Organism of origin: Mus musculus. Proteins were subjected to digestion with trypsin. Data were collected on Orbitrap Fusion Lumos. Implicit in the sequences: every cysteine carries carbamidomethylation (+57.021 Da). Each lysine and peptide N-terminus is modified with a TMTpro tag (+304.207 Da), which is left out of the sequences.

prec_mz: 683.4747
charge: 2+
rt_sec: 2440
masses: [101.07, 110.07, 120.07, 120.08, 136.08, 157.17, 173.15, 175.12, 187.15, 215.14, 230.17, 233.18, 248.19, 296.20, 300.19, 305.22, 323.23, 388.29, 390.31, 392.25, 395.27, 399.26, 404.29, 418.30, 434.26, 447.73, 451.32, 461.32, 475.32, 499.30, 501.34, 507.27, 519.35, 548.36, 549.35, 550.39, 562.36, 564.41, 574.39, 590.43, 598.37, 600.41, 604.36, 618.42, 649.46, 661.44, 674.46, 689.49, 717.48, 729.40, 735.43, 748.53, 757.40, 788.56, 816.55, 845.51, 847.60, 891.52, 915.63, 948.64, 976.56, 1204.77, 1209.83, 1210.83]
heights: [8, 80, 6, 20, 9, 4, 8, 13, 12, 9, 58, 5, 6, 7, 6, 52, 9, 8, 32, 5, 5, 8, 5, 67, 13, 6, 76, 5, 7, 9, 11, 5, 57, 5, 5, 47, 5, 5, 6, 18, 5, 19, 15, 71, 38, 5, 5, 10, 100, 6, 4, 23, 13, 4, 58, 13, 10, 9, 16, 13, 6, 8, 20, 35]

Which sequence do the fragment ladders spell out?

The 2+ precursor ion, m/z 683.4747, has neutral mass 1364.935 Da.

y ladder (C-terminus first), start = water + proton (19.018):
y1 451.32: +432.30 = K(+304.21)
y2 550.39: +99.07 = V
y3 649.46: +99.07 = V
y4 748.53: +99.07 = V
y5 847.60: +99.07 = V
y6 948.64: +101.04 = T
Spacing between the final y ion and MH+: 417.30 = L/I with the terminal +304.21

From the N-terminus, the b series, with one proton (1.007) as its origin:
b1 418.30: +417.29 = L/I with the terminal +304.21
b2 519.35: +101.05 = T
b3 618.42: +99.07 = V
b4 717.48: +99.06 = V
b5 816.55: +99.07 = V
b6 915.63: +99.08 = V
Delta (MH+ - H2O - last b): 432.30 = K(+304.21)

The peptide LTVVVVK is the match, with a theoretical mass of 1364.925 Da. Caveat: nothing in these steps tells L from I.

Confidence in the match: 0.99
Assignments:
- 300.19: internal-TVV
- 305.22: tag ion
- 390.31: a1
- 399.26: internal-TVVV
- 418.30: b1
- 451.32: y1
- 501.34: b2-H2O
- 519.35: b2
- 550.39: y2
- 590.43: a3
- 600.41: b3-H2O
- 618.42: b3
- 649.46: y3
- 674.46: p-H2O²⁺
- 689.49: a4
- 717.48: b4
- 748.53: y4
- 788.56: a5
- 816.55: b5
- 847.60: y5
- 915.63: b6
- 948.64: y6